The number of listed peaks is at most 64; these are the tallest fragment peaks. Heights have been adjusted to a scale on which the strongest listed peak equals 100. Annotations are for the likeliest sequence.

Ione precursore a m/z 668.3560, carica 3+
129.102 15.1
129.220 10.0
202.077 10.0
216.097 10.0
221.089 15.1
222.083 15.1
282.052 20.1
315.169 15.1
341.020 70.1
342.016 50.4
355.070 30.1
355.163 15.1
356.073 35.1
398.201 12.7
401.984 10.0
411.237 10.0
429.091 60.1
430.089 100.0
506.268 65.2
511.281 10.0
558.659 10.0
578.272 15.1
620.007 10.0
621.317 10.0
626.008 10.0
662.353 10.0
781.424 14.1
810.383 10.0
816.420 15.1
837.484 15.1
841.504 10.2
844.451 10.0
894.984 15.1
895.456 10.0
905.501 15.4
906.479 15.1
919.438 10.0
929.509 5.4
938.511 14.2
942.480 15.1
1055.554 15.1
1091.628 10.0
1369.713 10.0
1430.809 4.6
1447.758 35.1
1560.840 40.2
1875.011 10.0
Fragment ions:
mz,ion
506.268,y4
905.501,y8
1447.758,y13
1560.840,y14 +I
1875.011,y17 +SNL
216.097,b3 +GAS
895.456,b9-NH3
906.479,b18-NH3++
662.353,parent-H2O+++
315.169,internal SNL
Proposed peptide: GASNLINLESVGKVDPYAR, 90%
Formula: C87H143N25O29
Monoisotopic mass: 2002.0484 Da
Share of listed intensity explained: 24%
Backbone bonds with an ion: 6 of 18
Measured neutral mass: 2002.046 Da

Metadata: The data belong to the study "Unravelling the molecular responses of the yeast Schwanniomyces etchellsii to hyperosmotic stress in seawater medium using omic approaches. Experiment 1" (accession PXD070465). Sample conditions: organism: Schwanniomyces etchellsii; strain: CECT 11406; material: yeast cells. Proteolytic enzyme: trypsin. Spectra were acquired on TripleTOF 6600+.